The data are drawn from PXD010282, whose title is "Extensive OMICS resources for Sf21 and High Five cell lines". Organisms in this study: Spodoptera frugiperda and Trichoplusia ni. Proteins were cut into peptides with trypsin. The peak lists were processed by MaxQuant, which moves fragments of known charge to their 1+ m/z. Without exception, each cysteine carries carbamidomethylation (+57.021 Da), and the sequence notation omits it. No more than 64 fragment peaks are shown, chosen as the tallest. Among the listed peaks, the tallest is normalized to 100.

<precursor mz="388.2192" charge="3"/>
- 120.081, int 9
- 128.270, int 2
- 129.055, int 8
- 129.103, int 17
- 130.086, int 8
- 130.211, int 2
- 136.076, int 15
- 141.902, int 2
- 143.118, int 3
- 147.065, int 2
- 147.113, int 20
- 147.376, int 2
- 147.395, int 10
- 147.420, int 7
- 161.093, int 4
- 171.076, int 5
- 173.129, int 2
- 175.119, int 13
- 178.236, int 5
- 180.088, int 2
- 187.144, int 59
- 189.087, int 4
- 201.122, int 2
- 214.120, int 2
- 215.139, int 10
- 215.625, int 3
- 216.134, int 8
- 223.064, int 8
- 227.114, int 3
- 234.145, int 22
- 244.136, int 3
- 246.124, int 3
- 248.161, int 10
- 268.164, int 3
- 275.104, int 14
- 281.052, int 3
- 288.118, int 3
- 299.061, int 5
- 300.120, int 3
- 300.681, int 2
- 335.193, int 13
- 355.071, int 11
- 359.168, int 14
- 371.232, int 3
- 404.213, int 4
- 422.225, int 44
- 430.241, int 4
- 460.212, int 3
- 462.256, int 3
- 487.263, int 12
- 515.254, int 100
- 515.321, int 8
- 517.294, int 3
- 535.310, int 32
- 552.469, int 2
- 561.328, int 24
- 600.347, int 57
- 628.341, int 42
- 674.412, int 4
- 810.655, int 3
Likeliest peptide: SRDVGILSTSK, 0.99
Modifications: none
Molecular formula: C48H87N15O18
Calculated monoisotopic mass: 1161.6354 Da
Mass error: +0.4 ppm
Matched intensity: 61%
Observed mass: 1161.636 Da
Residues whose order the peaks leave open: S1-D3, V4-G5
Identified fragments: 515.254 b5, 600.347 a6, 422.225 y4, 628.341 b6, 535.310 y5, 234.145 y2, 147.113 y1, 129.103 y1-H2O, 359.168 b3, 335.193 y3, 487.263 a5, 216.134 y2-H2O, 130.086 y1-NH3, 171.076 internal-ST-H2O, 189.087 internal-ST, 404.213 y4-H2O, 161.093 internal-ST-CO, 227.114 b2-NH3, 371.232 internal-GILS, 517.294 y5-H2O, 201.122 internal-LS, 173.129 internal-LS-CO, 180.088 b3 2+